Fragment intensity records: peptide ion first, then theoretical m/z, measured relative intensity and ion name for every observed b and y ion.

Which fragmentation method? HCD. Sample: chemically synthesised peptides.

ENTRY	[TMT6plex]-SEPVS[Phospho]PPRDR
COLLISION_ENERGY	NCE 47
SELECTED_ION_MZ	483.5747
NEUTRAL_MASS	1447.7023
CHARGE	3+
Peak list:
* 175.119, 49 y(1)
* 272.154, 5 y(4) 2+
* 290.146, 7 y(2)
* 317.202, 26 b(1)
* 320.680, 13 y(5) 2+
* 446.245, 100 b(2)
* 543.298, 12 b(3)
* 640.353, 2 y(5)
* 642.366, 2 b(4)

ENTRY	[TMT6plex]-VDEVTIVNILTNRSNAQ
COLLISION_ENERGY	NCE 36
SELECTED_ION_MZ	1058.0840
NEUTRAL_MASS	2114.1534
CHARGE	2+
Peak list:
* 147.076, 4 y(1)
* 218.114, 4 y(2)
* 329.239, 44 b(1)
* 419.188, 2 y(4)
* 444.266, 100 b(2)
* 573.308, 91 b(3)
* 575.290, 8 y(5)
* 672.377, 55 b(4)
* 689.333, 8 y(6)
* 773.424, 59 b(5)
* 790.380, 14 y(7)
* 848.993, 11 b(13) 2+
* 886.508, 47 b(6)
* 892.509, 4 b(14) 2+
* 903.464, 23 y(8)
* 949.531, 15 b(15) 2+
* 985.049, 13 b(16) 2+
* 985.577, 48 b(7)
* 1016.548, 11 y(9)
* 1099.620, 35 b(8)
* 1130.591, 32 y(10)
* 1212.704, 19 b(9)
* 1229.660, 41 y(11)
* 1325.788, 11 b(10)
* 1342.744, 18 y(12)
* 1443.791, 43 y(13)
* 1542.860, 16 y(14)
* 1671.902, 18 y(15)
* 1786.929, 11 y(16)

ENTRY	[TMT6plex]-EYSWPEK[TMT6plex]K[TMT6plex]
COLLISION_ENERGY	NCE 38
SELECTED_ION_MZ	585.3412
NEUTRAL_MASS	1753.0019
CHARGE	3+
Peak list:
* 359.213, 71 b(1)
* 367.270, 34 y(2) 2+
* 376.276, 44 y(1)
* 480.318, 100 y(4) 2+
* 522.276, 35 b(2)
* 573.358, 28 y(5) 2+
* 609.308, 66 b(3)
* 616.874, 31 y(6) 2+
* 689.874, 11 b(7) 2+
* 698.405, 42 y(7) 2+
* 733.534, 10 y(2)
* 795.387, 38 b(4)
* 862.576, 6 y(3)
* 959.629, 40 y(4)
* 1021.483, 9 b(6)

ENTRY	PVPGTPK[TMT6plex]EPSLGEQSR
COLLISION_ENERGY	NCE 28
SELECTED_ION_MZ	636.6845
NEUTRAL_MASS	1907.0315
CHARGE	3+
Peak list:
* 197.128, 22 b(2)
* 437.225, 2 y(8) 2+
* 576.274, 2 y(5)
* 728.901, 20 y(11) 2+
* 779.425, 4 y(12) 2+
* 807.936, 6 y(13) 2+
* 856.462, 100 y(14) 2+
* 873.442, 8 y(8)

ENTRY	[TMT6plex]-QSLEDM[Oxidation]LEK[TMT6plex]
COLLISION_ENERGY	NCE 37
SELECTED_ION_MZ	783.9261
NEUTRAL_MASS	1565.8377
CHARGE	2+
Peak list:
* 358.229, 65 b(1)
* 376.276, 72 y(1)
* 445.261, 45 b(2)
* 505.318, 30 y(2)
* 558.345, 31 b(3)
* 618.402, 22 y(3)
* 687.387, 34 b(4)
* 765.438, 6 y(4)
* 802.414, 100 b(5)
* 880.465, 4 y(5)
* 949.450, 4 b(6)
* 1191.576, 6 b(8)
* 1209.623, 7 y(8)

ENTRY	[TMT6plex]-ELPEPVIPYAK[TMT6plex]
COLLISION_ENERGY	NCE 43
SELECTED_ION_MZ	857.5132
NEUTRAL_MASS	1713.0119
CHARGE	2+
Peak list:
* 359.213, 100 b(1)
* 376.276, 21 y(1)
* 447.313, 16 y(2)
* 472.297, 35 b(2)
* 569.350, 4 b(3)
* 573.342, 1 y(8) 2+
* 610.376, 4 y(3)
* 698.392, 12 b(4)
* 707.429, 40 y(4)
* 795.445, 3 b(5)
* 820.513, 4 y(5)
* 894.513, 6 b(6)
* 1007.597, 2 b(7)
* 1016.634, 3 y(7)

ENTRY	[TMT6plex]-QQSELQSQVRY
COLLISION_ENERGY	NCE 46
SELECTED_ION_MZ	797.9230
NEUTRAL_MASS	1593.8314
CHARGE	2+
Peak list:
* 338.182, 10 y(2)
* 358.229, 50 b(1)
* 437.251, 4 y(3)
* 486.287, 37 b(2)
* 565.309, 5 y(4)
* 573.319, 31 b(3)
* 652.341, 7 y(5)
* 702.362, 100 b(4)
* 780.400, 5 y(6)
* 815.446, 30 b(5)
* 893.484, 11 y(7)
* 943.505, 13 b(6)
* 1022.527, 2 y(8)
* 1030.537, 4 b(7)
* 1109.559, 5 y(9)
* 1237.617, 2 y(10)

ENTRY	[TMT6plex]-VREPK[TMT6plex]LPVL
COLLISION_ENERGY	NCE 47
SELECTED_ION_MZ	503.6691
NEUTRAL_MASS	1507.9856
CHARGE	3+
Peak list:
* 132.102, 22 y(1)
* 231.170, 75 y(2)
* 243.174, 100 b(2) 2+
* 307.695, 33 b(3) 2+
* 328.223, 47 y(3)
* 329.239, 64 b(1)
* 356.221, 11 b(4) 2+
* 441.307, 6 y(4)
* 485.340, 19 b(2)
* 512.834, 83 y(7) 2+
* 534.850, 36 b(5) 2+
* 591.392, 14 b(6) 2+
* 614.382, 14 b(3)
* 639.919, 3 b(7) 2+
* 711.435, 50 b(4)
* 1024.660, 6 y(7)